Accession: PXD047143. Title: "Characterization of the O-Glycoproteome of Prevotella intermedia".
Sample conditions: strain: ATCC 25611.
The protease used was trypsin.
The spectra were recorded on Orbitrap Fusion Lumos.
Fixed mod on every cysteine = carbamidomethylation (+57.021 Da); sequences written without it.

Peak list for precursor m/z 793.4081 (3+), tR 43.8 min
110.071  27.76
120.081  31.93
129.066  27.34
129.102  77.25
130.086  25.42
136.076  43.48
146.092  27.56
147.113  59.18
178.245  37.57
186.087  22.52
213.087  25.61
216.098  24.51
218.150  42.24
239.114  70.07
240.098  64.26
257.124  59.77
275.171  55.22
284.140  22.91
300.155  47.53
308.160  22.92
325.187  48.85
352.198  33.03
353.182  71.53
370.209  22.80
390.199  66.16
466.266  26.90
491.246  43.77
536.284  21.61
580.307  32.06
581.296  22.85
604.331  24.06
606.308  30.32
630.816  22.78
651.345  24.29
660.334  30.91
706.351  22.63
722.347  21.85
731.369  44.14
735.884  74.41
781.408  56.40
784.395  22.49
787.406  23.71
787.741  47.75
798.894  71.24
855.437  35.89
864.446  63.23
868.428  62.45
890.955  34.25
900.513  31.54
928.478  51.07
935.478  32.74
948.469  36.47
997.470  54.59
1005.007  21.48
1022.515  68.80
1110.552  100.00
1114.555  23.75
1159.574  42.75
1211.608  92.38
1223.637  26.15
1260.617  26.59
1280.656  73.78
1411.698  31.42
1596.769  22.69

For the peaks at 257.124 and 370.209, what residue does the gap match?
Taking the difference yields 113.085, in agreement with leucine or isoleucine (L/I), residue mass 113.084.

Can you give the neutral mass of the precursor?
It comes to 2377.202 Da, via (m/z − 1.00728) × 3.

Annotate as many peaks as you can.
147.113: y1 +K, 218.150: y2 +A, 660.334: y6, 731.369: y7 +A, 868.428: y8 +H, 997.470: y9 +E, 1110.552: y10 +I, 1223.637: y11 +I, 1280.656: y12 +G, 1411.698: y13 +M, 706.351: y13^2+, 1596.769: y15 +GQ, 798.894: y15^2+, 855.437: y16^2+ +I, 890.955: y17^2+ +A, 948.469: y18^2+ +D, 1005.007: y19^2+ +I, 257.124: b2 +QQ, 370.209: b3 +I, 129.102: y1-H2O, 130.086: y1-NH3, 239.114: b2-H2O, 240.098: b2-NH3, 352.198: b3-H2O, 353.182: b3-NH3, 466.266: b4-NH3, 580.307: b5-H2O, 581.296: b5-NH3, 651.345: b6-H2O, 787.406: precursor-H2O^3+, 787.741: precursor-NH3^3+, 186.087: internal GQ, 300.155: internal IDA, 110.071: immonium H

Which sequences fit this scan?
QQIIDAIGQMGIIEHAQENAAK, probability 0.99
Probable co-eluting peptide: GTTNPWFGLYATEK, 2+, precursor 792.89. Ions: 781.408: y7, 928.478: y8, 1114.555: y9, 1211.608: y10